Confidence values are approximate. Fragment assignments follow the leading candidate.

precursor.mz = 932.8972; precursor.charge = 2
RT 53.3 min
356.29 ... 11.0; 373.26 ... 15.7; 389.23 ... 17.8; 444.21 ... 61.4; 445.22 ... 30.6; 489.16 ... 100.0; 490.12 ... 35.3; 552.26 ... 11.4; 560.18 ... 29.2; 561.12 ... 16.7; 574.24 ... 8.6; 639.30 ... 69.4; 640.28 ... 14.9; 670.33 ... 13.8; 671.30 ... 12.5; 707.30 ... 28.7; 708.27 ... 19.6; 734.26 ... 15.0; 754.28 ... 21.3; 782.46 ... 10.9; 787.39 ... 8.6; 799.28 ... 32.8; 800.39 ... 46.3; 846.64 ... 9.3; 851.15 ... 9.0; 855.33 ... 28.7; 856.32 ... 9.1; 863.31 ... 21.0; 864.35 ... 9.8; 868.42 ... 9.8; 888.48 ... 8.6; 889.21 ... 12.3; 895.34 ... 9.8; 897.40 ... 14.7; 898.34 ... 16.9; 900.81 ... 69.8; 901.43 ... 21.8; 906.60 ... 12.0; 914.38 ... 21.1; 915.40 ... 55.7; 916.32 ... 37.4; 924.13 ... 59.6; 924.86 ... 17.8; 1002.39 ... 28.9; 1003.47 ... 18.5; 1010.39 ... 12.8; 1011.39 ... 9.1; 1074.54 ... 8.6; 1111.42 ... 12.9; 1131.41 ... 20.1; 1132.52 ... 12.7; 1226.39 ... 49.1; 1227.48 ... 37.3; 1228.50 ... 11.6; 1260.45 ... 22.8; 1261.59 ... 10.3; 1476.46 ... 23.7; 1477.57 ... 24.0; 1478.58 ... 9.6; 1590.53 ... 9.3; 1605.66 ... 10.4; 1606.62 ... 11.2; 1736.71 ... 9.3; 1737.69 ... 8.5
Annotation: none made
Top candidate: not identified

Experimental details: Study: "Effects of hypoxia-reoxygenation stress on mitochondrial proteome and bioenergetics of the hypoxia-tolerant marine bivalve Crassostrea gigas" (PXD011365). The sample was taken from Magallana gigas. Gill mitochondria isolated; total proteins separated by 1D PAGE and in-gel trypsin digested (LTQ Orbitrap Classic), or phosphoproteins enriched with Pro-Q Diamond, short 1D PAGE cleanup, in-gel digestion, StageTips; C18 nanoLC, data-dependent CID MS/MS on LTQ Orbitrap Velos. The sample: material: gill mitochondria; extract: phosphoprotein-enriched mitochondrial proteins. The digest was prepared with trypsin. Fragmentation type: CID. Fragment tolerance: 0.5 m/z.